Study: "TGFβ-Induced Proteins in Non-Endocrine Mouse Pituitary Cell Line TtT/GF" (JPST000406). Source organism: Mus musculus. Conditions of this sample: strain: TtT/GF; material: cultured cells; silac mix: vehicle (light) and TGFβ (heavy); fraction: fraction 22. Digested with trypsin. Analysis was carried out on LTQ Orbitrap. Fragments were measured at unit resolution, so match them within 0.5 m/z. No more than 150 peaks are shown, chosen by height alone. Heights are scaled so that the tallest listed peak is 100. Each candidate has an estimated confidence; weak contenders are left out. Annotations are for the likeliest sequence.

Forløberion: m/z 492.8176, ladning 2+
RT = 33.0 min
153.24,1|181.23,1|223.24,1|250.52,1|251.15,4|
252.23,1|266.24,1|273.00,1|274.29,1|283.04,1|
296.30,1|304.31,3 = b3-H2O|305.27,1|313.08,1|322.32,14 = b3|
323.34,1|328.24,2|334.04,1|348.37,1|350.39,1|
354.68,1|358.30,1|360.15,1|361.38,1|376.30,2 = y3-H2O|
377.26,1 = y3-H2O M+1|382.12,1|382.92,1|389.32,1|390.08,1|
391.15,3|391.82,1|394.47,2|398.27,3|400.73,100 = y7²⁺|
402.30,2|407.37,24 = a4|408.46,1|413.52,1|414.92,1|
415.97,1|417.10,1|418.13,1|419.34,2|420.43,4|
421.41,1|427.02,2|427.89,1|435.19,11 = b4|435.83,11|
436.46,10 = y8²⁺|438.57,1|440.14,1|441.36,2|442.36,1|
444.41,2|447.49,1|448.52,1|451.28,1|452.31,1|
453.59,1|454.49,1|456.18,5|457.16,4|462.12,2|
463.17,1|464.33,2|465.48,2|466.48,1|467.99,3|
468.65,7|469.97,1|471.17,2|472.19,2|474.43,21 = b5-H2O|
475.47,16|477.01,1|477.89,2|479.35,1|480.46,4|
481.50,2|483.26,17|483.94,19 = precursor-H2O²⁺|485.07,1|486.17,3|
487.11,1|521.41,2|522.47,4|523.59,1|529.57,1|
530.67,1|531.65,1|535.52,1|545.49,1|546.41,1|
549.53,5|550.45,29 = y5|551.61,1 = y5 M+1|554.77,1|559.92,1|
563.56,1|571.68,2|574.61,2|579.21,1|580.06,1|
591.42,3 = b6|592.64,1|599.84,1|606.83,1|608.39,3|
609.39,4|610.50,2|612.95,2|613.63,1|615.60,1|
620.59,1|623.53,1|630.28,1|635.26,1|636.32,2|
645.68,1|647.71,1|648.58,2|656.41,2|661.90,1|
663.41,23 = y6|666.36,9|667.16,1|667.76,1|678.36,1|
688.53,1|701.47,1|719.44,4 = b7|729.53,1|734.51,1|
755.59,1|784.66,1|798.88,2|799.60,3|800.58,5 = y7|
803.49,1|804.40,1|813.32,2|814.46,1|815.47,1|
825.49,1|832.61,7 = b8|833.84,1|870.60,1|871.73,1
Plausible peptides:
- LAHLGVQIK(+6), secure
Modifications: a heavy SILAC label on K9
Monoisotopic mass: 983.6223 Da
Precursor mass error: -1.7 ppm
Bond coverage: 7 of 8
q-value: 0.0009
From protein: Dolichyl-diphosphooligosaccharide--protein glycosyltransferase subunit 1 (Rpn1, Q91YQ5)
Location: 82-90
Species: Mus musculus
Measured neutral mass: 983.621 Da
Stretches of unproven order: G5-V6